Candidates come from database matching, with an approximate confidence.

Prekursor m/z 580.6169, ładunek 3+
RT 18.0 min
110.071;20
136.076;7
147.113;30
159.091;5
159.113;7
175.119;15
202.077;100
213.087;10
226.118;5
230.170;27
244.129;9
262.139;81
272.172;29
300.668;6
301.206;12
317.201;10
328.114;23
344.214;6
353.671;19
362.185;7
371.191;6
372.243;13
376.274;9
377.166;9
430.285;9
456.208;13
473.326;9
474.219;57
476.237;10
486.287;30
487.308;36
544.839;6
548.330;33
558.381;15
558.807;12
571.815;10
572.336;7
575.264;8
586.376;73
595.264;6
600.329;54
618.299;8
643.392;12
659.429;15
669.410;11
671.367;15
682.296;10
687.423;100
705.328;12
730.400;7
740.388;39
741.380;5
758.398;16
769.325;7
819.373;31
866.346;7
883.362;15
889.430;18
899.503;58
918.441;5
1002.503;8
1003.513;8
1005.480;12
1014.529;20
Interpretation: [+229.1629]-AANNASVNSSWM[+15.9949]SR (0.80); else [+229.1629]-AANNASVNSSW[+15.9949]MSR (0.20)
The site of the modification is ambiguous.
From protein: Succinate dehydrogenase cytochrome b subunit (EU348_02080, A0A411DI09)
Position in protein: 91-104
Marked peaks, assuming the first: y(1) = 175.12, y(4) = 595.26, y(5) = 682.30, y(6) = 769.33, y(7) = 883.36, b(1) = 301.21, b(2) = 372.24, b(3) = 486.29, b(4) = 600.33, b(5) = 671.37, b(6) = 758.40, y(5)-CH4SO = 618.30, y(6)-CH4SO = 705.33, y(7)-CH4SO = 819.37, y(7)-NH3 = 866.35, y(8)-CH4SO = 918.44, b(6)-H2O = 740.39, a(4) = 572.34, a(6) = 730.40, imm(W) = 159.09, tag ion = 230.17

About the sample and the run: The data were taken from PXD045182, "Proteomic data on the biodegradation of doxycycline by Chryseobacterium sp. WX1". Species: Chryseobacterium sp. P567. Recorded for this sample: strain: WX1; material: cells; time: 24 h; medium: doxycycline degradation medium. Digestion protease: trypsin. Setup: Orbitrap Exploris 480, HCD.